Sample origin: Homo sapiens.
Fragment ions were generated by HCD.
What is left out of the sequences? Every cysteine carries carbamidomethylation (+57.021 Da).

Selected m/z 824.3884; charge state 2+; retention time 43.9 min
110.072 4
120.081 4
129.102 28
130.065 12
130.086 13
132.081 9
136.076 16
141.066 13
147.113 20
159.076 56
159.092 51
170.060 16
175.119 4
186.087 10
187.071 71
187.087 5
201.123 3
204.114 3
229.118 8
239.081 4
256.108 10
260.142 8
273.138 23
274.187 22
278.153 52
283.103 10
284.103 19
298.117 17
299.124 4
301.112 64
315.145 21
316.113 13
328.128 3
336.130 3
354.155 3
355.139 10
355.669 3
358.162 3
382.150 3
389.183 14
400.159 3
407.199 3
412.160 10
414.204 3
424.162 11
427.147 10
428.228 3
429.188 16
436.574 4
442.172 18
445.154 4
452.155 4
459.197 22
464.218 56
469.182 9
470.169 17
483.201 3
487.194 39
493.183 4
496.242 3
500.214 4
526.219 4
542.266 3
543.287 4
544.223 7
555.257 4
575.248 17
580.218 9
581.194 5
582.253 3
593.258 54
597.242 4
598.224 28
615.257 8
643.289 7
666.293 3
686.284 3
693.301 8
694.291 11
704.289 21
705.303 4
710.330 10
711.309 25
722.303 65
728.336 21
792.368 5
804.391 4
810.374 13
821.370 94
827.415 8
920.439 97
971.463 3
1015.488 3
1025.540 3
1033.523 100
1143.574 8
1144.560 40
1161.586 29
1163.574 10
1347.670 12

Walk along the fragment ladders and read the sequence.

Precursor neutral mass is 1646.762 Da (m/z 824.3884, charge state 2+).

The y series is read from the C-terminus and starts from water plus a proton (19.018):
y1 147.113: +128.095 = K
y2 278.153: +131.040 = M
y3 407.199: +129.046 = E
y4 464.218: +57.019 = G
y5 593.258: +129.040 = E
y6 722.303: +129.045 = E
y7 821.370: +99.067 = V
y8 920.439: +99.069 = V
y9 1033.523: +113.084 = L/I
y10 1161.586: +128.063 = Q
y11 1347.670: +186.084 = W
Subtract the last y ion from the whole peptide (MH+): 300.10 = residues not identified by this step

Series: b; read from: N-terminus; start: a proton (1.007):
b(n) 187.071: +186.064 = possibly W, or A + D, or E + G (order not shown)
b(n) 301.112: +114.041 = N
b(n) 487.194: +186.082 = W
b(n) 615.257: +128.063 = Q
b(n) 728.336: +113.079 = L/I

Partial sequence: [186.064 Da]NWQLVVEEGEMK. Any L could be I.

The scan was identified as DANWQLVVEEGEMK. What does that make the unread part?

186.064 Da is DA, whose residues add up to 186.064.
Peptide mass: 1646.761 Da (calculated).

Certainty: almost certain
Peak identities: y(1)-H2O 129.10, y(1)-NH3 130.09, y(1) 147.11, a(2) 159.08, immonium W 159.09, int. AN 186.09, b(2) 187.07, int. VE-CO 201.12, int. VE 229.12, y(2)-H2O 260.14, y(2) 278.15, b(3)-H2O 283.10, b(3) 301.11, int. WQ 315.15, int. EEG 316.11, int. VEE 358.16, y(3)-H2O 389.18, y(3) 407.20, int. WQL 428.23, int. NWQ 429.19, int. EEGE 445.15, a(4) 459.20, y(4) 464.22, b(4)-H2O 469.18, b(4)-NH3 470.17, b(4) 487.19, y(5)-H2O 575.25, y(5) 593.26, b(5)-H2O 597.24, b(5)-NH3 598.22, b(5) 615.26, y(6)-H2O 704.29, b(6)-H2O 710.33, b(6)-NH3 711.31, y(6) 722.30, b(6) 728.34, b(7)-NH3 810.37, y(7) 821.37, y(8) 920.44, y(9) 1033.52, y(10)-H2O 1143.57, y(10)-NH3 1144.56, y(10) 1161.59, y(11) 1347.67